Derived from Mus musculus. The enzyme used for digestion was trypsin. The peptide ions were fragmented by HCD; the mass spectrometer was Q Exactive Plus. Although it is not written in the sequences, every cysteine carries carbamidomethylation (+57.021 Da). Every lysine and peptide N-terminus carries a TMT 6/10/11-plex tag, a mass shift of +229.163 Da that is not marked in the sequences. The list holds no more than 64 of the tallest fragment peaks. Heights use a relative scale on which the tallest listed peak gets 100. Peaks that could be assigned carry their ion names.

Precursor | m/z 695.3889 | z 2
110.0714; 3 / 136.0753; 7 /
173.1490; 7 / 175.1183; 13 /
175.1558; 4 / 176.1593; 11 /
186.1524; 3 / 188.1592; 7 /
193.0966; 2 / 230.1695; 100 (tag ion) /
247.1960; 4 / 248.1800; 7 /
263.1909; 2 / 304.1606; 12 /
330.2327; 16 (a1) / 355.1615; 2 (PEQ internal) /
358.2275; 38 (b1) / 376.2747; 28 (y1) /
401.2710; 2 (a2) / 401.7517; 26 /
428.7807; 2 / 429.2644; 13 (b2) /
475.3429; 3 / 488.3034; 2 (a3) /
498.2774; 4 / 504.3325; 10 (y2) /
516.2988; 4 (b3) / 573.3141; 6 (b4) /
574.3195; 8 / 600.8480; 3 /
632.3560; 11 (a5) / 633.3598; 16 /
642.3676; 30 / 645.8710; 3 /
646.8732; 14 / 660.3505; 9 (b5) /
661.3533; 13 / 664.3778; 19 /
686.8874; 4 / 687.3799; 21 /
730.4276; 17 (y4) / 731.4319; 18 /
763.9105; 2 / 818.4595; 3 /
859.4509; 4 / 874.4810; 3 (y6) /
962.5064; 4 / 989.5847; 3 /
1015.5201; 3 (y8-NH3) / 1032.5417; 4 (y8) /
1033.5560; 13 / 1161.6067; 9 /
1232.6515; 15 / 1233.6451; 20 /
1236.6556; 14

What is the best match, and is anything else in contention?
#1 QASGSPEQK	high